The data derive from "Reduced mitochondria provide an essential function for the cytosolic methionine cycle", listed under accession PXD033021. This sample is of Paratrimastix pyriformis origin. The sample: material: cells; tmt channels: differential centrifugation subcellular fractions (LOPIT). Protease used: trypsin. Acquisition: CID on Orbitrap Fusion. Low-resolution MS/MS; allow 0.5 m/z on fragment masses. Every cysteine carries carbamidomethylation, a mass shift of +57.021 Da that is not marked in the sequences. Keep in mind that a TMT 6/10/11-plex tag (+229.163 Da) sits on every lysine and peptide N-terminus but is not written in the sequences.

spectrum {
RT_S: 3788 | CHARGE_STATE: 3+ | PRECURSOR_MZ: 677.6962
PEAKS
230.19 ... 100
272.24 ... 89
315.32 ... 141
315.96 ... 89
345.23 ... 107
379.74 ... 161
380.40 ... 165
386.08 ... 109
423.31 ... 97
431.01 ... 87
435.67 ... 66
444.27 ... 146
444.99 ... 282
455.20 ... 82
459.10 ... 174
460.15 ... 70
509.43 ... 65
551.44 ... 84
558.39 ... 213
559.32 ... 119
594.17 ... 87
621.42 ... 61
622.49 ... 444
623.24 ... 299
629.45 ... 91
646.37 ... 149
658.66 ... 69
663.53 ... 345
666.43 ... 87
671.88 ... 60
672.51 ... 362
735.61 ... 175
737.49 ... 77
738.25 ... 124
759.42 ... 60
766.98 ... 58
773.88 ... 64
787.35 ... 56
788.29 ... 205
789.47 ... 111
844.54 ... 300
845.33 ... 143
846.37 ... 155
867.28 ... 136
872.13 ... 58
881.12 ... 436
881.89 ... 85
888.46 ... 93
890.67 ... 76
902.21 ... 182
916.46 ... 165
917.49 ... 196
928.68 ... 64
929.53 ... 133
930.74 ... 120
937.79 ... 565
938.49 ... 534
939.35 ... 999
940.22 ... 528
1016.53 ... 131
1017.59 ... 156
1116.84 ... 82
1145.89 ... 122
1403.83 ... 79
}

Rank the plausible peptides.
1. DNVTEGAVEEEKPR (confidence 0.99)

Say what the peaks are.
230.19,b2++
272.24,y2
315.32,y3++
345.23,b1
379.74,y4++
423.31,b6++
444.27,y5++
459.10,b2
460.15,b2 isotope
558.39,y7++ or b3
594.17,y8++
622.49,y9++
629.45,y3
671.88,p-H2O+++
737.49,y11++
787.35,y12++
788.29,b5
789.47,b5 isotope
916.46,b7
1016.53,y6

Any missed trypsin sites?
No.